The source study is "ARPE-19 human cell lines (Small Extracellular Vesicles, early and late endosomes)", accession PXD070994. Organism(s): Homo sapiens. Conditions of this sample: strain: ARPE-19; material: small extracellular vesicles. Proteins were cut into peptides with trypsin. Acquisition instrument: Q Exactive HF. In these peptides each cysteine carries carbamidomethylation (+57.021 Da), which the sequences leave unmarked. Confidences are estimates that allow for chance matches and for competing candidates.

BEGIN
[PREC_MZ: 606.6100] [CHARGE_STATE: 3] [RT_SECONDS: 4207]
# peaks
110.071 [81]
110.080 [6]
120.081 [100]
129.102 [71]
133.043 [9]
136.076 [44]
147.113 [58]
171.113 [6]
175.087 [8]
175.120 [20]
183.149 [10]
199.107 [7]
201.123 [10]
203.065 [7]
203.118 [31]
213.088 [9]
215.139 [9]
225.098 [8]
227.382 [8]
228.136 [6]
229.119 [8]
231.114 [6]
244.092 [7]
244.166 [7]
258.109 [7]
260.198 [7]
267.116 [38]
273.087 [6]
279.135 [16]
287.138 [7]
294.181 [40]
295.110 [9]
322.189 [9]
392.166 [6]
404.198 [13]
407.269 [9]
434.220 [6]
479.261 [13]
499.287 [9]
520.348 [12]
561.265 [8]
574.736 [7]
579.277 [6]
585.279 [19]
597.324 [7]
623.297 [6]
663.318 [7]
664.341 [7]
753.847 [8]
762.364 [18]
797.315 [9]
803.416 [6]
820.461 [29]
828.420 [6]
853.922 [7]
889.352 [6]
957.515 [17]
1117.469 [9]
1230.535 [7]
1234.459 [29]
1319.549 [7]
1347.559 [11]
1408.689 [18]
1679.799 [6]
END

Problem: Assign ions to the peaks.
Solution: imm. F (120.081); imm. H (110.071); y_1-H2O (129.102); y_1 (147.113); imm. Y (136.076); y_2 (294.181); a_2 (267.116); y_7 (820.461); prec-CH4SO(3+) (585.279); y_12 (1408.689); y_13(2+) (762.364); y_8 (957.515); y_8(2+) (479.261); y_4 (520.348); b_12-CH4SO (1347.559); internal DL-CO (201.123); b_7-CH4SO (797.315); y_3 (407.269); b_2 (295.110); internal DL (229.119); y_13-NH3(2+) (753.847); internal DS (203.065); internal QD (244.092); b_2-CH4SO (231.114)

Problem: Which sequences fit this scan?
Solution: M(+15.99)FDSSNYHGQDLLFK
Assignment confidence: high, 99%

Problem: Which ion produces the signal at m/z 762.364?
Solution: m/z 762.364 is labelled y_13(2+), which refers to the last 13 residues (DSSNYHGQDLLFK), charge 2+.

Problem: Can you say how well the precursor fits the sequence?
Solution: The m/z should be 606.6103 in theory, so the error is -0.5 ppm.

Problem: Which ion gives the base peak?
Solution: The peak at m/z 120.081 is imm. F: the immonium ion of phenylalanine.

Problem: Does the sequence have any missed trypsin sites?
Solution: The peptide contains none.